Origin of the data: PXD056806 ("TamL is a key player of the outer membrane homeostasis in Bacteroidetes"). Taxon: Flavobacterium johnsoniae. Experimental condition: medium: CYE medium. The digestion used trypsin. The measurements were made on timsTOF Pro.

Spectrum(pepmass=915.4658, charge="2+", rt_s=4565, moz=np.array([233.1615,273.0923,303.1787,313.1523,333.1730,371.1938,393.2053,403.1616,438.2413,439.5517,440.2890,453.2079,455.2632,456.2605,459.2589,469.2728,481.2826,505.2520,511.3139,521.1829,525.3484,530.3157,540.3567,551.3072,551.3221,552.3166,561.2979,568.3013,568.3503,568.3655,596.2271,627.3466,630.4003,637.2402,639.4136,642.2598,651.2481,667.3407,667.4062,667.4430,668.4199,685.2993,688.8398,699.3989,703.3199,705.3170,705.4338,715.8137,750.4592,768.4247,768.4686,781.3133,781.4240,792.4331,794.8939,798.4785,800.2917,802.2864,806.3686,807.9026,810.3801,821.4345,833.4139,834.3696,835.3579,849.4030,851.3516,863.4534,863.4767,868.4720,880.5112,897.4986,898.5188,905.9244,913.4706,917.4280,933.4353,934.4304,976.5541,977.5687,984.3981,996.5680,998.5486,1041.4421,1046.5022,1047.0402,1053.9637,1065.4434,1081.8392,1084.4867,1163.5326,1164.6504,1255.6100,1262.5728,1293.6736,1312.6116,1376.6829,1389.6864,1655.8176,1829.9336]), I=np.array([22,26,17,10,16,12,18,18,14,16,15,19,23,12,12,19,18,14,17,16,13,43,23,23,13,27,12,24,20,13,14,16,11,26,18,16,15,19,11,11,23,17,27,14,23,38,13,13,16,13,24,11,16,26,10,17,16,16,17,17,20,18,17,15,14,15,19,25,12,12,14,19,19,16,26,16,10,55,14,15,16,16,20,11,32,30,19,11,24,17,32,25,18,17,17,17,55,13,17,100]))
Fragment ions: 703.3199 is y6; 834.3696 is y7; 933.4353 is y8; 1163.5326 is y10; 1262.5728 is y11; 455.2632 is b5; 568.3503 is b6; 667.4062 is b7; 768.4686 is b8; 897.4986 is b9; 996.5680 is b10; 1655.8176 is b16; 685.2993 is y6-H2O; 438.2413 is b5-NH3; 551.3221 is b6-NH3; 750.4592 is b8-H2O; 1829.9336 is parent
Sequence: ANIGVLVTEVMPNGMER, probable
Modifications: none
Chemical formula: C77H132N22O25S2
From protein: Caldesmon (SAMN05444388_102150, A0A1M5IMA4)
Position in protein: 317-333
Measured neutral mass: 1828.917 Da